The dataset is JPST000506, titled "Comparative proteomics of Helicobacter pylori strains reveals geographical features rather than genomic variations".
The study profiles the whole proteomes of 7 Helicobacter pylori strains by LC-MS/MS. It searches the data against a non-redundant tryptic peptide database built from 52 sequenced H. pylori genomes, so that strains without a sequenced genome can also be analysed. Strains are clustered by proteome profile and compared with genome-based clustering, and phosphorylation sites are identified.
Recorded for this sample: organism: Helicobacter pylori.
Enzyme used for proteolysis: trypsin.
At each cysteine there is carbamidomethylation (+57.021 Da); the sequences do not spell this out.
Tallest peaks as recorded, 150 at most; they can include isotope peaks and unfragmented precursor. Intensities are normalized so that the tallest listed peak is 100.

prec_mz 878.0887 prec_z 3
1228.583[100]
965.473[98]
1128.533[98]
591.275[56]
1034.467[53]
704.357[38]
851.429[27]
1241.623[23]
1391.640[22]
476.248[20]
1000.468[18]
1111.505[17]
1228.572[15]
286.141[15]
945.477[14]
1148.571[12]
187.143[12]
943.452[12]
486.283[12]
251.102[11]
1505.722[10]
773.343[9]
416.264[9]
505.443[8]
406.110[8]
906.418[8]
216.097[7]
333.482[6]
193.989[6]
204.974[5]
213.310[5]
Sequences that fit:
#1 MNNHLYGLGIDYLYNFIDNSQK, 99%
Elemental formula: C119H174N30O36S; Calculated mass: 2631.2428 Da; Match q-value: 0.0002; Order not fixed by the main ion series: M1-Y6, G7-L8, I10-D11, N19-K22
Peaks accounted for: y4 476.248, y5 591.275, y6 704.357, y7 851.429, y8 965.473, y9 1128.533, y10 1241.623, b6 773.343, b8 943.452, b9 1000.468, b11 1228.583, b12 1391.640, y9-NH3 1111.505, int. SQ 216.097, int. GID 286.141